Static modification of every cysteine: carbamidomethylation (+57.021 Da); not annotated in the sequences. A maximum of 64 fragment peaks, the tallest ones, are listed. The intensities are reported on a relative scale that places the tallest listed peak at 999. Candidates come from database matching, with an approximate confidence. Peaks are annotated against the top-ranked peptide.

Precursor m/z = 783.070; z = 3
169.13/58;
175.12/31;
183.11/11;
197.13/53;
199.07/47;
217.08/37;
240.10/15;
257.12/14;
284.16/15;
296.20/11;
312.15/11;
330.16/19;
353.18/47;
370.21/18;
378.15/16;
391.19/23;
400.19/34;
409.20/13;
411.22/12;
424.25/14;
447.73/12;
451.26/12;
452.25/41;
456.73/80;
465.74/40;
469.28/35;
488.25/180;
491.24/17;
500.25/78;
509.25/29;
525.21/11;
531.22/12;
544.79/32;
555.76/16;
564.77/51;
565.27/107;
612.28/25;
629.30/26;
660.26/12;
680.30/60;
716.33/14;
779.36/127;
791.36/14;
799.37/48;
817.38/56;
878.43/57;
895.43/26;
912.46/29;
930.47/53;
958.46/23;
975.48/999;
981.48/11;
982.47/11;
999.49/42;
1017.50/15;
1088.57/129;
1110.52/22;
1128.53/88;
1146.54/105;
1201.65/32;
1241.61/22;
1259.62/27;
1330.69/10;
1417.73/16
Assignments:
- y8, 975.48
- y8++, 488.25
- y9, 1088.57
- y6, 779.36
- y4, 565.27
- b10, 1146.54
- b10-H2O, 1128.53
- y5, 680.30
- internal PV-CO, 169.13
- y7, 878.43
- b7, 817.38
- b8, 930.47
- internal PV, 197.13
- b7-H2O, 799.37
- internal SE-H2O, 199.07
- b3-NH3, 353.18
- b9-H2O, 999.49
- b4-NH3, 452.25
- internal SE, 217.08
- b4, 469.28
- y10, 1201.65
- y9++, 544.79
- y1, 175.12
- b8-H2O, 912.46
- b11, 1259.62
- b5, 629.30
- b5-NH3, 612.28
- y8-NH3, 958.46
- b11-H2O, 1241.61
- internal LSE, 330.16
- b3, 370.21
- y12, 1417.73
- b2-NH3, 240.10
- b9, 1017.50
- b2, 257.12
- b6, 716.33
- internal PVVD, 411.22
- b4-H2O, 451.26
- internal LSE-H2O, 312.15
- internal PVV, 296.20
- y11, 1330.69
Best match: QQLVCSTLSEILPVVDNFER
Posterior probability: 99%
Modifications: only the fixed ones
Calculated monoisotopic mass: 2346.1889 Da
Backbone bonds with an ion: 16 of 19
Residues the ladder does not order: N17-E19

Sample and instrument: The sample: organism: Synechococcus; treatment: cyanophage infection. Proteolysis: trypsin. The mass spectrometer used was Q Exactive, with HCD as the fragmentation method.